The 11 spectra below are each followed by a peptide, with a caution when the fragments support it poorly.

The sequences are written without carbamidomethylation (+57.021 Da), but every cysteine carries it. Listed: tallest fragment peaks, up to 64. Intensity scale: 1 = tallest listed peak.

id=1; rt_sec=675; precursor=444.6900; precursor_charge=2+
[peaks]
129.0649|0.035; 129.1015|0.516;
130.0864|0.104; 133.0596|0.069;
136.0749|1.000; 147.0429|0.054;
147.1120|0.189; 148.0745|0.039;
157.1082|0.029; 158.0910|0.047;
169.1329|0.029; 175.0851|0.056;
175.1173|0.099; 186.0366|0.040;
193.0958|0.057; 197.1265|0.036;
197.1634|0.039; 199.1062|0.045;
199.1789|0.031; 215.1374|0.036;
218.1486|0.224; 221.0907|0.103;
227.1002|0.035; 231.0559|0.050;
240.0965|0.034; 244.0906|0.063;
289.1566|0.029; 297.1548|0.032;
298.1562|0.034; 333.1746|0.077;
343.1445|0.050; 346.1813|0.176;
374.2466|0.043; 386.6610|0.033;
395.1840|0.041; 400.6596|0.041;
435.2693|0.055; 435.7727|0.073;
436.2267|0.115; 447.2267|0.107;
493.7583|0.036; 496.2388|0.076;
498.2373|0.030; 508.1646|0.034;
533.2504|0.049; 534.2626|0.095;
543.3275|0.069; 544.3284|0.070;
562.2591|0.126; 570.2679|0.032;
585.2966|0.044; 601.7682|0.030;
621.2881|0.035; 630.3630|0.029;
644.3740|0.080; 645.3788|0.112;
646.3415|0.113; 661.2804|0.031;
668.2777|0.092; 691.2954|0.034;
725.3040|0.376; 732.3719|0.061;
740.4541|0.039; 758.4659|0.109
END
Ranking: {"YGGDYDAK": "95%"}
Modified residues: none | Mass error: -0.7 ppm | Intensity explained: 47% | Protein's organism: Caenorhabditis elegans | Stretches of unproven order: G3-D4
Annotated peaks:
m/z 136.0749: Y immonium
m/z 129.1015: y1-H2O
m/z 725.3040: y7
m/z 218.1486: y2
m/z 147.1120: y1
m/z 130.0864: y1-NH3
m/z 221.0907: b2
m/z 333.1746: y3
m/z 496.2388: y4
m/z 193.0958: a2

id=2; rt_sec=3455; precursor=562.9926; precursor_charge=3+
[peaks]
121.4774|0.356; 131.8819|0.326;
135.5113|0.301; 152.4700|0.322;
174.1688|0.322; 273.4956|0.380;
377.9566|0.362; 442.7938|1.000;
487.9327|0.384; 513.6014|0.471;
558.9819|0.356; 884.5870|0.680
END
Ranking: none found

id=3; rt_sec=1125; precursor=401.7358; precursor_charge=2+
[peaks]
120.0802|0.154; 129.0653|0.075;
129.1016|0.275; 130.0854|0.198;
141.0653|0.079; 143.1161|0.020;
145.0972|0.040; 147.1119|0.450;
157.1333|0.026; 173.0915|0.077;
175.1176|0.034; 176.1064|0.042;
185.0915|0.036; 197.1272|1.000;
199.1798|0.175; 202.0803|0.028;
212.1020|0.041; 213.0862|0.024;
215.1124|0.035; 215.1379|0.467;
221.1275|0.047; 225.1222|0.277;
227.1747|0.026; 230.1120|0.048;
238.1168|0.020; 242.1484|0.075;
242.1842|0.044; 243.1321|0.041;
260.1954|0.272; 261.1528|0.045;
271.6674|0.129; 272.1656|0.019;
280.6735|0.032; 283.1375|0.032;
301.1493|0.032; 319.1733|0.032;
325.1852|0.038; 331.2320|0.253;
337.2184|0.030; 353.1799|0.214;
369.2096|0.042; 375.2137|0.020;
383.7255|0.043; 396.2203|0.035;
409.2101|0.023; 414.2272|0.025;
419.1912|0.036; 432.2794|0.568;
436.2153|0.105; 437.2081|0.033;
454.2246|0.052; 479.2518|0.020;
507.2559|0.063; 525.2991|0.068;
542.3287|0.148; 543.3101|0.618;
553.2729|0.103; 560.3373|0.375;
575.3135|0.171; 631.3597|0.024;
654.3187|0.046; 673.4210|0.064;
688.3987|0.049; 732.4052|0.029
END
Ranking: {"ELQTALK": "98%"}
Modified residues: none | Mass error: -3.2 ppm | Intensity explained: 62% | Protein's organism: Caenorhabditis elegans | Stretches of unproven order: none
Annotated peaks:
m/z 543.3101: y5-NH3
m/z 432.2794: y4
m/z 215.1379: a2
m/z 147.1119: y1
m/z 560.3373: y5
m/z 225.1222: b2-H2O
m/z 129.1016: y1-H2O
m/z 260.1954: y2
m/z 331.2320: y3
m/z 353.1799: b3-H2O
m/z 130.0854: y1-NH3
m/z 542.3287: y5-H2O
m/z 271.6674: y5-H2O++
m/z 173.0915: TA internal
m/z 242.1484: LQ internal
m/z 673.4210: y6
m/z 454.2246: b4-H2O
m/z 230.1120: QT internal
m/z 242.1842: y2-H2O
m/z 212.1020: QT-H2O internal
m/z 243.1321: b2
m/z 145.0972: TA-CO internal
m/z 301.1493: QTA internal
m/z 283.1375: QTA-H2O internal
m/z 280.6735: y5++

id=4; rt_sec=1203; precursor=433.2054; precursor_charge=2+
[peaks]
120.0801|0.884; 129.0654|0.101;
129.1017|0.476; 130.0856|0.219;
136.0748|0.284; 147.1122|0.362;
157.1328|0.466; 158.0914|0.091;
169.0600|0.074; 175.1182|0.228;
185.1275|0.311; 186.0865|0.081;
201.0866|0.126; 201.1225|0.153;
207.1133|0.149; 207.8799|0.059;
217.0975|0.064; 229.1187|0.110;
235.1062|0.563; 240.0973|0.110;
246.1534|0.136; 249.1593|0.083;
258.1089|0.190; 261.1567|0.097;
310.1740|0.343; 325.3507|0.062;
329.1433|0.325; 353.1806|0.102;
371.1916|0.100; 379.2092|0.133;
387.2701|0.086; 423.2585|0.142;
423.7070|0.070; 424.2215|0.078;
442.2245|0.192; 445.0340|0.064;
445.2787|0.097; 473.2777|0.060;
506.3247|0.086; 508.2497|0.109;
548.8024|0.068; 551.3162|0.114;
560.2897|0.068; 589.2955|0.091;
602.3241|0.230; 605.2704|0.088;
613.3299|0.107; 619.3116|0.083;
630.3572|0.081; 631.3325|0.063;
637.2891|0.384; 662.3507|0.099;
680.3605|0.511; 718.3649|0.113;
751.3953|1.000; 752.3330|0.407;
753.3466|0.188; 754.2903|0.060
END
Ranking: {"IDEEFGR": "85%"}
Modified residues: none | Mass error: -1.7 ppm | Intensity explained: 22% | Protein's organism: Caenorhabditis elegans | Stretches of unproven order: F5-G6
Annotated peaks:
m/z 120.0801: F immonium
m/z 752.3330: y6
m/z 637.2891: y5
m/z 175.1182: y1
m/z 201.1225: a2
m/z 379.2092: y3
m/z 229.1187: b2
m/z 508.2497: y4
m/z 158.0914: y1-NH3

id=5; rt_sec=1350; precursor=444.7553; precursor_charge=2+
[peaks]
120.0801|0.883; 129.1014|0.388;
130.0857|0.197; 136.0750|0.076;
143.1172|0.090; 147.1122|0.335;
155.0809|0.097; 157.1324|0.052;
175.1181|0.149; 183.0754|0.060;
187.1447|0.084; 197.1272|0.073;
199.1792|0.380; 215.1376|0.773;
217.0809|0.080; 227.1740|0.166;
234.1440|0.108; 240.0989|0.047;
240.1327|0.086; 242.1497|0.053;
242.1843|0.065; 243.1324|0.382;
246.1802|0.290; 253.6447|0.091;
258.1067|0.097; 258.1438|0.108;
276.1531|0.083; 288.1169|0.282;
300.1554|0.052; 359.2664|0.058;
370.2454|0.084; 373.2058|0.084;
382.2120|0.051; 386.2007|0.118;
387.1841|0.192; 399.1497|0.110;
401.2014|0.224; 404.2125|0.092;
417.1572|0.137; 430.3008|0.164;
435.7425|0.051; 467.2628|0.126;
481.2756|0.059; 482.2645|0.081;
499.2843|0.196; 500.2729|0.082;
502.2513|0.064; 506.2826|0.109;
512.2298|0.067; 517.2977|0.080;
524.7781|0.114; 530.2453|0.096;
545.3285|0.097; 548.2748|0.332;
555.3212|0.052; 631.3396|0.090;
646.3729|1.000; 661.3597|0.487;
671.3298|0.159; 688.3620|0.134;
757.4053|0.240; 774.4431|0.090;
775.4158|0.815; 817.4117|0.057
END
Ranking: {"IETDAIVK": "99%"}
Modified residues: none | Mass error: -0.4 ppm | Intensity explained: 49% | Protein's organism: Caenorhabditis elegans | Stretches of unproven order: none
Annotated peaks:
m/z 646.3729: y6
m/z 775.4158: y7
m/z 215.1376: a2
m/z 129.1014: y1-H2O
m/z 243.1324: b2
m/z 147.1122: y1
m/z 246.1802: y2
m/z 288.1169: TDA internal
m/z 757.4053: y7-H2O
m/z 401.2014: TDAI internal
m/z 130.0857: y1-NH3
m/z 430.3008: y4
m/z 417.1572: ETDA internal
m/z 545.3285: y5
m/z 530.2453: b5
m/z 512.2298: b5-H2O
m/z 502.2513: a5
m/z 359.2664: y3
m/z 300.1554: DAI internal
m/z 435.7425: precursor-H2O++

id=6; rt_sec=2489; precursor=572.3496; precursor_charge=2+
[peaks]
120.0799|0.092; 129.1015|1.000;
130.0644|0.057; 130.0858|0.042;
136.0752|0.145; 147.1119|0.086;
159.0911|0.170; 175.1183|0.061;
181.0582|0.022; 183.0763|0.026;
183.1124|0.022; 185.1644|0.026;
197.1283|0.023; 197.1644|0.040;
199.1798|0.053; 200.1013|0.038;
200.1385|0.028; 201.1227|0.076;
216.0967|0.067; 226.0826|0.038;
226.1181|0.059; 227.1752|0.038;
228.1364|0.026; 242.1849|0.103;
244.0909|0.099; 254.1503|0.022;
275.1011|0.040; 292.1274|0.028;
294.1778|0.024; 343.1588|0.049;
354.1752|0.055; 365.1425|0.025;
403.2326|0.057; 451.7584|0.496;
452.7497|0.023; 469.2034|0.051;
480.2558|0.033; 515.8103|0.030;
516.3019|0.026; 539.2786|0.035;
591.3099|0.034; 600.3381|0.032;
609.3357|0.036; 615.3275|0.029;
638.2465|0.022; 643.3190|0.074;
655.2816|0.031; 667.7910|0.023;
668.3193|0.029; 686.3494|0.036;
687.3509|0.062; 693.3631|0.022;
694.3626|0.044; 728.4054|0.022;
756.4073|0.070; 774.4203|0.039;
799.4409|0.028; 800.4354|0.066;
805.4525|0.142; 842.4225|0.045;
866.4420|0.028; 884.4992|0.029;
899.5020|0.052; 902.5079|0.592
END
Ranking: {"LKPPVWYLK": "85%"}
Modified residues: none | Mass error: -0.5 ppm | Intensity explained: 62% | Protein's organism: Caenorhabditis elegans | Stretches of unproven order: P4-V5, W6-Y7
Annotated peaks:
m/z 129.1015: y1-H2O
m/z 902.5079: y7
m/z 451.7584: y7++
m/z 159.0911: W immonium
m/z 136.0752: Y immonium
m/z 805.4525: y6
m/z 242.1849: b2
m/z 147.1119: y1
m/z 643.3190: PPVWY internal
m/z 756.4073: PPVWYL internal
m/z 403.2326: y6++
m/z 130.0858: y1-NH3
m/z 609.3357: y4
m/z 480.2558: PPVW internal
m/z 515.8103: y8++
m/z 884.4992: b7
m/z 294.1778: PPV internal

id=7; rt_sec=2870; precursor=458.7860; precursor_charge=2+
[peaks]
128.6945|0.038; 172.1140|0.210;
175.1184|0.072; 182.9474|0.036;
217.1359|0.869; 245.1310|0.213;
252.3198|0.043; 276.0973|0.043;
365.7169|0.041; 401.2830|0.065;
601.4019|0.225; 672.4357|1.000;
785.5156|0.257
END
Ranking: {"MLASLLIR": "90%"}
Modified residues: none | Mass error: -0.1 ppm | Intensity explained: 87% | Protein's organism: Caenorhabditis elegans | Stretches of unproven order: S4-L5
Annotated peaks:
m/z 672.4357: y6
m/z 217.1359: a2
m/z 785.5156: y7
m/z 601.4019: y5
m/z 245.1310: b2
m/z 175.1184: y1
m/z 401.2830: y3

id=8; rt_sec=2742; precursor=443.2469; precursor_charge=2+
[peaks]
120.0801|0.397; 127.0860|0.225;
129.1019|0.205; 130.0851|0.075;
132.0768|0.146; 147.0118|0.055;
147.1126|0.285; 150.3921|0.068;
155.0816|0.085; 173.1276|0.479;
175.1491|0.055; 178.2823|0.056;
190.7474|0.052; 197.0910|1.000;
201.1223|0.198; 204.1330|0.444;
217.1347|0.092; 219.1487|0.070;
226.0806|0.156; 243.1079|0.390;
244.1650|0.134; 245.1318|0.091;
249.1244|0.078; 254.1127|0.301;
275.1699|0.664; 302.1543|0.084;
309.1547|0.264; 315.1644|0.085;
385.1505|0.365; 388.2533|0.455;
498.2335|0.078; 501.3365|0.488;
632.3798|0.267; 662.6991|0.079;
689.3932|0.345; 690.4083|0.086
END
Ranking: no peptide assigned

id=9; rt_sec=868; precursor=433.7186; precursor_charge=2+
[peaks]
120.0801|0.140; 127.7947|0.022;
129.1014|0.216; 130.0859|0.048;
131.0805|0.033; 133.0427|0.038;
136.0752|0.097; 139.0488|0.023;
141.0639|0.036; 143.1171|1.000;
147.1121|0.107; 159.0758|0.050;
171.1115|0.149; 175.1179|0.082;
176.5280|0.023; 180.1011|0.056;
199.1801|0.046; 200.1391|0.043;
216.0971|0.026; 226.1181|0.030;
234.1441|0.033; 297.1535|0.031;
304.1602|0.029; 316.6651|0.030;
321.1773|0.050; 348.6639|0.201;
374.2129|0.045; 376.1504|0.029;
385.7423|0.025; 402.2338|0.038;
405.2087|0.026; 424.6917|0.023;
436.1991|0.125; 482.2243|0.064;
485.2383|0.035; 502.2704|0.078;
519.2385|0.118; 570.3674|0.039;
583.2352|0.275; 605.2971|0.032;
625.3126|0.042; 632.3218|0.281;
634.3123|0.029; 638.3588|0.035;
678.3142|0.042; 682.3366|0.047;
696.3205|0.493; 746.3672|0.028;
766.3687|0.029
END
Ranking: {"GIIM[Oxidation]DSSK": "99%"}
Modified residues: oxidation on M4 | Mass error: +1.3 ppm | Intensity explained: 70% | Protein's organism: Caenorhabditis elegans | Stretches of unproven order: none
Annotated peaks:
m/z 143.1171: a2
m/z 696.3205: y6
m/z 632.3218: y6-CH4SO
m/z 583.2352: y5
m/z 129.1014: y1-H2O
m/z 348.6639: y6++
m/z 171.1115: b2
m/z 436.1991: y4
m/z 519.2385: y5-CH4SO
m/z 147.1121: y1
m/z 321.1773: y3
m/z 130.0859: y1-NH3
m/z 678.3142: y6-H2O
m/z 234.1441: y2
m/z 316.6651: y6-CH4SO++
m/z 376.1504: IM[Oxidation]D internal
m/z 405.2087: y7++

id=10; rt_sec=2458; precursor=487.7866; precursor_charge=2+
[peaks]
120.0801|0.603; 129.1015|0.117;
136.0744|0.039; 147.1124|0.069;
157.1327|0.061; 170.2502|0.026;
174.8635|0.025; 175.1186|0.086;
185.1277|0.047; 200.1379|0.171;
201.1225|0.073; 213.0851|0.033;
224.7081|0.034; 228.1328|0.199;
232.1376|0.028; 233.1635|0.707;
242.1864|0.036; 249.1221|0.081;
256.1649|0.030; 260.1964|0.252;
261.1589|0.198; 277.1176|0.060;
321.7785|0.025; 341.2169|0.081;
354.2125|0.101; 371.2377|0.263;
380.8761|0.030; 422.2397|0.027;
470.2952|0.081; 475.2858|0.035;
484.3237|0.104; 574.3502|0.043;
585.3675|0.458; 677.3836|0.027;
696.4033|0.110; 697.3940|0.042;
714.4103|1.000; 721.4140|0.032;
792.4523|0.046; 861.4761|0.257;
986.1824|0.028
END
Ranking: {"LFETLPVR": "99%"}
Modified residues: none | Mass error: -1.0 ppm | Intensity explained: 70% | Protein's organism: Caenorhabditis elegans | Stretches of unproven order: P6-V7
Annotated peaks:
m/z 714.4103: y6
m/z 233.1635: a2
m/z 120.0801: F immonium
m/z 585.3675: y5
m/z 371.2377: y3
m/z 861.4761: y7
m/z 261.1589: b2
m/z 696.4033: y6-H2O
m/z 484.3237: y4
m/z 354.2125: y3-NH3
m/z 175.1186: y1
m/z 249.1221: FE-CO internal
m/z 277.1176: FE internal
m/z 422.2397: y7-H2O++

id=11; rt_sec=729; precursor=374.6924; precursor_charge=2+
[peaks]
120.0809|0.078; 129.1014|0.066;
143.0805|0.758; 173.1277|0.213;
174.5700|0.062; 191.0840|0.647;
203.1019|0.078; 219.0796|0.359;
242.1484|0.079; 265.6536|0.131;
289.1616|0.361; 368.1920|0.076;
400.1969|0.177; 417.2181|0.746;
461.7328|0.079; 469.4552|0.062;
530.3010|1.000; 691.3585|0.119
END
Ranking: {"SMIQGGR": "70%"}
Annotated peaks:
m/z 530.3010: y5
m/z 417.2181: y4
m/z 191.0840: a2
m/z 289.1616: y3
m/z 219.0796: b2
m/z 400.1969: y4-NH3
m/z 265.6536: y5++
m/z 242.1484: IQ internal

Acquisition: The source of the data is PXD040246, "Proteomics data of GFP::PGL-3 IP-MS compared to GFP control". The biological source of the sample is Caenorhabditis elegans. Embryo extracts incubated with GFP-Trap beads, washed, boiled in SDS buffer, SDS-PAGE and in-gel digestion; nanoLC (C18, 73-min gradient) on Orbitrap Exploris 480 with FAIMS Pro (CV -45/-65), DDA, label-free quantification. enzyme=trypsin. Peptides were fragmented with HCD and the spectra were recorded on Orbitrap Exploris 480.